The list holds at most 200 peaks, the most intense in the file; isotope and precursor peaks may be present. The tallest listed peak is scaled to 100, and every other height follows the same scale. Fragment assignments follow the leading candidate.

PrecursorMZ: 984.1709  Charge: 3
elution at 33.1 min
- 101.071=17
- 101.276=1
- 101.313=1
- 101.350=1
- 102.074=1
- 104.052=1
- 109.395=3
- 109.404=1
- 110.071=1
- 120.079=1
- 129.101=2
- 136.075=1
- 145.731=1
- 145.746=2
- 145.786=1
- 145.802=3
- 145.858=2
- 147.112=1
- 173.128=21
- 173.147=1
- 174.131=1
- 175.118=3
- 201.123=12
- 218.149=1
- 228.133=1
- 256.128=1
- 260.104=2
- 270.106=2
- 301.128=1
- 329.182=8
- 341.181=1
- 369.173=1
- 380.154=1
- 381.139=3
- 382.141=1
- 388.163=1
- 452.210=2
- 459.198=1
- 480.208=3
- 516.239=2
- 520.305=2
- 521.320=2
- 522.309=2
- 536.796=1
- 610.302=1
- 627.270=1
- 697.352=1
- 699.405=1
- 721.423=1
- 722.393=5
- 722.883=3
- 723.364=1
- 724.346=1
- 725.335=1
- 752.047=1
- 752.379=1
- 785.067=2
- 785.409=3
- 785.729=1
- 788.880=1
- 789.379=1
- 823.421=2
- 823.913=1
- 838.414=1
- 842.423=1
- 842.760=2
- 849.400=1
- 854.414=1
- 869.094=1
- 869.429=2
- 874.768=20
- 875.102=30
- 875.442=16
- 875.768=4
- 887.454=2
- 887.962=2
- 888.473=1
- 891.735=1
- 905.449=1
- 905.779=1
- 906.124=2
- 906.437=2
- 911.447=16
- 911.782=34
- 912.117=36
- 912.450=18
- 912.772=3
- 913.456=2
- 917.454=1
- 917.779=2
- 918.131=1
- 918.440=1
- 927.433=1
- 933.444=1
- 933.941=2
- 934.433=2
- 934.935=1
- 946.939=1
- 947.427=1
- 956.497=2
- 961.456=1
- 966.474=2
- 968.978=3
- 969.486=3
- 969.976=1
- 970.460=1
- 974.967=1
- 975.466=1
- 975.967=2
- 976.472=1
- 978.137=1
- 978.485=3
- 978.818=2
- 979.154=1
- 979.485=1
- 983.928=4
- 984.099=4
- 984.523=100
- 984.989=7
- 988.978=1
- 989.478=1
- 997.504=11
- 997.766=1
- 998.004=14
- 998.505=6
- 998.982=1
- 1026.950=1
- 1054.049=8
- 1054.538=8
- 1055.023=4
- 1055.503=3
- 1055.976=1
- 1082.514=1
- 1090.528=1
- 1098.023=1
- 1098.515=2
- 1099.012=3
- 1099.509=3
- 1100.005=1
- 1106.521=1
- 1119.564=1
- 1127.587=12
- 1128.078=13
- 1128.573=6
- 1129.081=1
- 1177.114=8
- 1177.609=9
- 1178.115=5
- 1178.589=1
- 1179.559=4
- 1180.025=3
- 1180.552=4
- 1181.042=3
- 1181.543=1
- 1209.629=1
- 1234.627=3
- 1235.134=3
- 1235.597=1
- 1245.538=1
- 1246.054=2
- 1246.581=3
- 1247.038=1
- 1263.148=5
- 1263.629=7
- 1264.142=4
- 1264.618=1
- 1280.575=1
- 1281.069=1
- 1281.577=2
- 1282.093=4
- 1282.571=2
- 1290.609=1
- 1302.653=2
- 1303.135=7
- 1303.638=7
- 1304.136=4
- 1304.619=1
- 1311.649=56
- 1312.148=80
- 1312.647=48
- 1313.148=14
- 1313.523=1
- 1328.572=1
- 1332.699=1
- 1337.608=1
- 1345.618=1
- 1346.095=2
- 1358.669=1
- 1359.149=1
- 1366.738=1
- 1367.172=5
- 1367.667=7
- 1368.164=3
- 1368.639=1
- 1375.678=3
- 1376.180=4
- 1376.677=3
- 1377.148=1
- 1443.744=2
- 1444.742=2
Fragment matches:
ion	m/z
imm. Q	101.07
imm. H	110.07
imm. F	120.08
imm. Y	136.08
a(2)	173.13
a(2) isotope	174.13
y(1)	175.12
b(2)	201.12
int. VQ	228.13
int. PGD	270.11
b(3)	329.18
y(9)(2+)	536.80
b(7)	697.35
y(12)(2+)	722.39
b(15)-18(2+)	788.88
b(15)-18(2+) isotope	789.38
y(14)(2+)	823.42
y(15)(2+)	887.45
y(15)(2+) isotope	887.96
b(18)-18(2+)	966.47
y(16)(2+)	968.98
y(16)(2+) isotope	969.49
precursor-17(3+)	978.49
precursor-17(3+) isotope	978.82
precursor-17(3+) 2nd isotope	979.15
precursor-17(3+) 3rd isotope	979.49
y(17)-17(2+)	988.98
y(17)-17(2+) isotope	989.48
y(17)(2+)	997.50
y(17)(2+) isotope	998.00
y(17)(2+) 2nd isotope	998.51
y(18)(2+)	1054.05
y(19)(2+)	1127.59
y(19)(2+) isotope	1128.08
y(19)(2+) 2nd isotope	1128.57
y(19)(2+) 3rd isotope	1129.08
y(20)(2+)	1177.11
y(20)(2+) isotope	1177.61
y(20)(2+) 2nd isotope	1178.12
y(21)(2+)	1234.63
y(21)(2+) isotope	1235.13
y(22)(2+)	1263.15
y(23)-18(2+)	1302.65
y(23)-17(2+)	1303.14
y(23)-17(2+) isotope	1303.64
y(23)-17(2+) 2nd isotope	1304.14
y(23)(2+)	1311.65
y(23)(2+) isotope	1312.15
y(23)(2+) 2nd isotope	1312.65
y(23)(2+) 3rd isotope	1313.15
y(24)-17(2+)	1367.17
y(24)-17(2+) isotope	1367.67
y(24)-17(2+) 2nd isotope	1368.16
y(24)(2+)	1375.68
y(24)(2+) isotope	1376.18
y(24)(2+) 2nd isotope	1376.68
y(12)	1443.74
y(12) isotope	1444.74
Proposed peptides:
* TVQPGDVFIGYKSDSFHANGWSLIRR [0.99]
PTMs: none | Formula: C134H200N38O38 | Monoisotopic mass: 2949.4886 Da | Error: +0.8 ppm | Bonds covered: 14 of 25 | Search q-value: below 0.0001 | Neutral mass: 2949.491 Da

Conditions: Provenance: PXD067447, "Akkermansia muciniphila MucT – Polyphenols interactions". The sample was taken from Akkermansia muciniphila ATCC BAA-835. Recorded for this sample: strain: MucT (ATCC BAA-835); material: cells; medium: basal medium; treatment: vehicle control; time: 12 h. Peptides were generated by digestion with trypsin. Instrument used: Orbitrap Exploris 480. Fragmentation used: HCD.